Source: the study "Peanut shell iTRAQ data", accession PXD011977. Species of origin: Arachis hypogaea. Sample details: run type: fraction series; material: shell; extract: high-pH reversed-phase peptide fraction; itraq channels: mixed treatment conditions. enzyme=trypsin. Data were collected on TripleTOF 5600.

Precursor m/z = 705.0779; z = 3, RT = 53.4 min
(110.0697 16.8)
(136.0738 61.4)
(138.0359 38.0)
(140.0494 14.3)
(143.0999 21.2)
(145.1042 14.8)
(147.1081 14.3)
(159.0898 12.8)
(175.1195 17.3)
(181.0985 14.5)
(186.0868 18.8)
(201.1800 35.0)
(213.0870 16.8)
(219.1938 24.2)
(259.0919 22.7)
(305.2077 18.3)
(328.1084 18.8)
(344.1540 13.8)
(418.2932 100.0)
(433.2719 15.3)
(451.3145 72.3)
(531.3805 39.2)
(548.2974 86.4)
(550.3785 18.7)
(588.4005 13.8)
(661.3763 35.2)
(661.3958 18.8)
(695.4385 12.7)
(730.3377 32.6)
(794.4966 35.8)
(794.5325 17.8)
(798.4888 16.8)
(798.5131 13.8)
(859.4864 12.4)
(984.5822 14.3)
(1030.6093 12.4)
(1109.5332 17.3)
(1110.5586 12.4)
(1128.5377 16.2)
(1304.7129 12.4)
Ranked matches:
1. [iTRAQ8plex]-ILQDAGQVVSPALSALAR, probability 90%
Stretches of unproven order: Q3-V8, V9-S10, P11-A17
Marked peaks:
- y1, 175.1195
- y8, 798.4888
- y10, 984.5822
- b1, 418.2932
- b2, 531.3805
- y14-H2O^2, 661.3763